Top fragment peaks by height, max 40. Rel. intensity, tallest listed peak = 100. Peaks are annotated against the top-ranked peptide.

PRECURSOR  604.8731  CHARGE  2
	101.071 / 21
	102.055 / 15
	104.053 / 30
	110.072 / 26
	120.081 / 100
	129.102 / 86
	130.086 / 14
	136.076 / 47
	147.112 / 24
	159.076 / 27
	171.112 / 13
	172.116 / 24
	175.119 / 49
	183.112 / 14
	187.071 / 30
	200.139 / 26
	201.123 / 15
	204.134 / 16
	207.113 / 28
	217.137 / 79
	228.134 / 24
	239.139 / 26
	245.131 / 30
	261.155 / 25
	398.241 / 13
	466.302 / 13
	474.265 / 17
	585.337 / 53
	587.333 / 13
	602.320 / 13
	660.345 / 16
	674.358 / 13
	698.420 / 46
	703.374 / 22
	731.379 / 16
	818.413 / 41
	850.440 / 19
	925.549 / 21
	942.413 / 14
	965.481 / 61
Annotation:
147.112 → y1 +K
204.134 → y2 +G
261.155 → y3 +G
585.337 → y7
698.420 → y8 +L
925.549 → y10 +NL
171.112 → b2 +LG
398.241 → b4 +IN
129.102 → y1-H2O
130.086 → y1-NH3
Potential peptides:
1. LGINLLGGPLGGK (high)
PTMs: none | Chemical formula: C55H97N15O15 | Monoisotopic mass: 1207.7289 Da | Bond coverage: 8 of 12 | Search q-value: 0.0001 | Protein: Serine/threonine-protein kinase Nek9 (NEK9, Q8TD19) | Residues: 638-650 | Taxon: Homo sapiens

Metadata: Sample organism: Homo sapiens. Protease for the digest: trypsin. Acquisition: HCD on Q Exactive.